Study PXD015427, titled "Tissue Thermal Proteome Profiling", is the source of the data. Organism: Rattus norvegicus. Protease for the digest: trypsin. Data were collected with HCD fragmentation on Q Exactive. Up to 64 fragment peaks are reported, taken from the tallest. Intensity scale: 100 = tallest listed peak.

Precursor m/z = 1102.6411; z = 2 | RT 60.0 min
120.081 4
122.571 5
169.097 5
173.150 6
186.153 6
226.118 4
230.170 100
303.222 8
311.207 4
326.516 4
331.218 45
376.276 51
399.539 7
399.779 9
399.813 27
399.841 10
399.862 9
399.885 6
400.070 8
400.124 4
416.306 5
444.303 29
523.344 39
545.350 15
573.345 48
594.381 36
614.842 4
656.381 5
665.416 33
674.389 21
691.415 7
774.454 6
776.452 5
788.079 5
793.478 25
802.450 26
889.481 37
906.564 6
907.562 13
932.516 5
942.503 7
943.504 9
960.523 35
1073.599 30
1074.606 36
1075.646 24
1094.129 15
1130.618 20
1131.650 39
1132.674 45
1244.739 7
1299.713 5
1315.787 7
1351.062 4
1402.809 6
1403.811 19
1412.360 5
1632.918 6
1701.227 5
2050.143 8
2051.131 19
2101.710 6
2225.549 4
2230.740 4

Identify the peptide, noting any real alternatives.
#1 [TMT6plex]-TLETQSALGPALQAAFK[TMT6plex] - 99%

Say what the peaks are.
- immonium F, 120.08
- internal PA, 169.10
- internal GPA, 226.12
- whole tag, 230.17
- a1, 303.22
- b1, 331.22
- y1, 376.28
- a2, 416.31
- b2, 444.30
- y2, 523.34
- a3, 545.35
- b3, 573.35
- y3, 594.38
- b4-H2O, 656.38
- y4, 665.42
- b4, 674.39
- a5, 774.45
- y5-NH3, 776.45
- y5, 793.48
- b5, 802.45
- b6, 889.48
- y6, 906.56
- b7-H2O, 942.50
- b7-NH3, 943.50
- b7, 960.52
- b8, 1073.60
- b8 13C, 1074.61
- parent-NH3 2+, 1094.13
- b9, 1130.62
- y10, 1244.74
- y11, 1315.79
- y12, 1402.81

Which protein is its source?
SEC24 homolog A, COPII coat complex component (Sec24a, D3ZZA8), residues 605 to 621.